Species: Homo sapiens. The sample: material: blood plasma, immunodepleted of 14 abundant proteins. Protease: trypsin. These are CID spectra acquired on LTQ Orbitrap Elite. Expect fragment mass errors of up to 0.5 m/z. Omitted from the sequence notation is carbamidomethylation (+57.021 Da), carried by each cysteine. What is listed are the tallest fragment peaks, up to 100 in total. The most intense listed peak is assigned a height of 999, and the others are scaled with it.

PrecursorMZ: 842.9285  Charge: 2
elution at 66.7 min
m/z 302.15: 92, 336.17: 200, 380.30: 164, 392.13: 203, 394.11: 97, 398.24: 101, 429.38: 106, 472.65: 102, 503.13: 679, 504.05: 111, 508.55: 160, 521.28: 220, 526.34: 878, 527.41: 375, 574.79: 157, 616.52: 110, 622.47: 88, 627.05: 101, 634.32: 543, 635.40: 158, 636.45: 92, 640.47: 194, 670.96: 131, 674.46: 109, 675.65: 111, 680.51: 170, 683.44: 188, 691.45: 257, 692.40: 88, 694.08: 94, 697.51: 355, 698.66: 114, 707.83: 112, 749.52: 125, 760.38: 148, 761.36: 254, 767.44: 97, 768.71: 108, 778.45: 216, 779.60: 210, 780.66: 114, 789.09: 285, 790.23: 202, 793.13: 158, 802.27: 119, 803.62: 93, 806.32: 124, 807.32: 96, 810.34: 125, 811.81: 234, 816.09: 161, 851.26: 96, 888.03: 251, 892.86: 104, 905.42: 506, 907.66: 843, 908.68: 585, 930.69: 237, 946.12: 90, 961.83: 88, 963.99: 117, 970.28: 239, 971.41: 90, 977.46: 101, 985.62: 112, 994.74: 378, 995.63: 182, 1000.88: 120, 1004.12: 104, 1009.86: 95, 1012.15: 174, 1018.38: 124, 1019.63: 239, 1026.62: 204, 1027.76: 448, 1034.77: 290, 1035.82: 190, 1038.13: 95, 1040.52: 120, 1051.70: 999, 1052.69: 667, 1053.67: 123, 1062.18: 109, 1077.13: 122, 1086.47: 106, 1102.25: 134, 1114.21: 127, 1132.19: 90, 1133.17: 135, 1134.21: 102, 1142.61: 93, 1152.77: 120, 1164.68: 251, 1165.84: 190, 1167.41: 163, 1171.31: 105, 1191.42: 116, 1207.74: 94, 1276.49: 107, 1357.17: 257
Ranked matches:
1. (fo)-FCGQLGSPLGNPPGKK (likely, 75%)
Peak assignments:
b2: 336.17
y4: 429.38
b4: 521.28
y5: 526.34
y5 M+1: 527.41
y6-H2O: 622.47
b5: 634.32
b5 M+1: 635.40
y6: 640.47
y14++: 675.65
y7-NH3: 680.51
b6: 691.45
b6 M+1: 692.40
y7: 697.51
y7 M+1: 698.66
b7-H2O: 760.38
b7-NH3: 761.36
b7: 778.45
y9: 907.66
y9 M+1: 908.68
y10: 994.74
y10 M+1: 995.63
y11: 1051.70
y11 M+1: 1052.69
b11-NH3: 1142.61
y12: 1164.68
y12 M+1: 1165.84